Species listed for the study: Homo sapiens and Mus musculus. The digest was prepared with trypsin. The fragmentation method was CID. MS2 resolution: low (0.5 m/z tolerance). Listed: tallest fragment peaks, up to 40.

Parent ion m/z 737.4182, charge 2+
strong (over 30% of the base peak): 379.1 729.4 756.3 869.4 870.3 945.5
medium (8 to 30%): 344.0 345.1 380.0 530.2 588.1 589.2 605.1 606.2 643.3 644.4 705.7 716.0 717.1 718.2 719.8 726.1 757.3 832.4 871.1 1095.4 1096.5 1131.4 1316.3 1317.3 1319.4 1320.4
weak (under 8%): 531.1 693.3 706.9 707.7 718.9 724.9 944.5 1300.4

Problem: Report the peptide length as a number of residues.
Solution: Residue count: 11.

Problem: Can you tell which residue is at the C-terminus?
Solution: That is arginine (R).

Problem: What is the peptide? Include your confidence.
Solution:
- [+229.1629]-NGELLLPEGFR 99%

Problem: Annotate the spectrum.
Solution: 379.1 [y3 +GFR] | 605.1 [y5 +PE] | 944.5 [y8 +LLL] | 344.0 [b1 +[+229.1629]-N] | 530.2 [b3 +GE] | 643.3 [b4 +L] | 756.3 [b5 +L] | 869.4 [b6 +L] | 1095.4 [b8 +PE] | 588.1 [y5-17] | 729.4 [precursor-17^2+] | 380.0 [y3 iso1] | 531.1 [b3 iso1] | 644.4 [b4 iso1]

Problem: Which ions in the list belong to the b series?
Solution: b1, b3, b4, b5, b6 and b8.

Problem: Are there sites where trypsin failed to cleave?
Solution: No site was missed.